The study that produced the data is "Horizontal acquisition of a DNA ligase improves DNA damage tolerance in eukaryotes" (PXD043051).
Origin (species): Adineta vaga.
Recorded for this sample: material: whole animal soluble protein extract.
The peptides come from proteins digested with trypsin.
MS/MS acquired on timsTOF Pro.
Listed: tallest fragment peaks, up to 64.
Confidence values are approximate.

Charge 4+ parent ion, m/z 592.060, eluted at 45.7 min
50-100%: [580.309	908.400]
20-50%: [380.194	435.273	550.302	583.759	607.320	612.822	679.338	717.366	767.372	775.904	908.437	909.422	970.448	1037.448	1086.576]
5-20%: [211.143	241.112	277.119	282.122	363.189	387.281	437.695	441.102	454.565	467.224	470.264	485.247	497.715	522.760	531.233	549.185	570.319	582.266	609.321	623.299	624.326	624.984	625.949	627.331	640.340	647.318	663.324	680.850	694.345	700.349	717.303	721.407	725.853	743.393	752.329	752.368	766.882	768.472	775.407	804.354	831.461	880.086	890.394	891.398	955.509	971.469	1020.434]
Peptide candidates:
1) HIEVQIIGDHHGNVVHLYER - 0.99
Modified residues: none
Elemental formula: C105H161N33O30
Theoretical neutral mass: 2364.2087 Da
Intensity explained: 31%
Cleavages seen: 11 of 19
Protein: Pyruvate carboxylase (XAT740_LOCUS41211, A0A815V902)
Measured neutral mass: 2364.211 Da
Matched peaks: 580.309: y(4), 380.194: b(3), 717.366: y(5), 1086.576: y(9), 607.320: b(5), 775.904: b(14)^2 M+1, 680.850: y(11)^2, 467.224: y(3), 470.264: int IEVQ, 766.882: y(13)^2, 775.407: b(14)^2, 743.393: y(19)^3, 700.349: y(5)-NH3, 725.853: b(13)^2, 640.340: b(11)^2